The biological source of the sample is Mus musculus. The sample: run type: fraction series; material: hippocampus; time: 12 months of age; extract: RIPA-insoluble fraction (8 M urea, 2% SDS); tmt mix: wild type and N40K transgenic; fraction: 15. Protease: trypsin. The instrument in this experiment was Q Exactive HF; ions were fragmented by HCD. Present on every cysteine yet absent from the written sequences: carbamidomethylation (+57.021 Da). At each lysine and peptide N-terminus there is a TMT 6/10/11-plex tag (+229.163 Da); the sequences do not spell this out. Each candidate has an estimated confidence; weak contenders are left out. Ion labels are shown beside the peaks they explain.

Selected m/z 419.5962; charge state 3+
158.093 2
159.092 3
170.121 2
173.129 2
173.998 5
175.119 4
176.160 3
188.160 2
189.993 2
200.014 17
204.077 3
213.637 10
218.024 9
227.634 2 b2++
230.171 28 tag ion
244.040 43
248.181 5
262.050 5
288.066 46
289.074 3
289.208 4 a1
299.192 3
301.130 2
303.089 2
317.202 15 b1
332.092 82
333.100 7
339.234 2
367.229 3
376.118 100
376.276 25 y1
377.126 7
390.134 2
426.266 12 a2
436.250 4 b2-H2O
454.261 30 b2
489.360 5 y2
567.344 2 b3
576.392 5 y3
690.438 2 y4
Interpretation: SHLNSIK (0.99)
Share of listed intensity explained: 26%
Bonds covered: 6 of 6
From protein: Mast cell carboxypeptidase A (Cpa3, P15089)
Taxon: Mus musculus
Order not shown by the fragments: none